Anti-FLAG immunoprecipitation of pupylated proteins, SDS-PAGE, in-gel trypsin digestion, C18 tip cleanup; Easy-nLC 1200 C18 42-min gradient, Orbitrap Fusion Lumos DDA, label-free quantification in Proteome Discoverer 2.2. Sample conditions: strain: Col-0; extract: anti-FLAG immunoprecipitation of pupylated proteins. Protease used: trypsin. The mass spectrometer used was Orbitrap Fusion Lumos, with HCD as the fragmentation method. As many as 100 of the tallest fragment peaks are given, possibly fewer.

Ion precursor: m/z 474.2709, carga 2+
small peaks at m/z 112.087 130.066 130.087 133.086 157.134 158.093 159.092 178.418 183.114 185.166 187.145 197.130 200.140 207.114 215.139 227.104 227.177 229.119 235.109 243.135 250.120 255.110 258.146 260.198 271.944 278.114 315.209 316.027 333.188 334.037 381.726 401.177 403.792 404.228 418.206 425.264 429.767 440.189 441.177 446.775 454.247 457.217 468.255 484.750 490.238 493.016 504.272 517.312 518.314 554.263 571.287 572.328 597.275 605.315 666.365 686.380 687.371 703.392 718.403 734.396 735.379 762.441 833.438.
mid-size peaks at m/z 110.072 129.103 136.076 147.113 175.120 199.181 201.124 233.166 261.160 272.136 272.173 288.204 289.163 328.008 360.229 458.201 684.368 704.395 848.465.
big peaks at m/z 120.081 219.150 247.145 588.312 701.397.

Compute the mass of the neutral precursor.
Take the m/z, subtract 1.00728, multiply what remains by 2, and you get 946.527 Da.

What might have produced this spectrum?
VFLLGENR
Est. probability: 99%

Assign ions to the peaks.
112.087 = R-NH3 immonium; 120.081 = F immonium; 158.093 = y1-NH3; 175.120 = y1; 199.181 = int. LL-CO; 219.150 = a2; 227.177 = int. LL; 233.166 = int. FL-CO; 247.145 = b2; 261.160 = int. FL; 272.136 = y2-NH3; 289.163 = y2; 360.229 = b3; 401.177 = y3-NH3; 418.206 = y3; 457.217 = y4-H2O; 458.201 = y4-NH3; 571.287 = y5-NH3; 588.312 = y5; 684.368 = y6-NH3; 701.397 = y6; 848.465 = y7

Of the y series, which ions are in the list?
y1, y2, y3, y5, y6 and y7.

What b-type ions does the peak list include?
b2 and b3.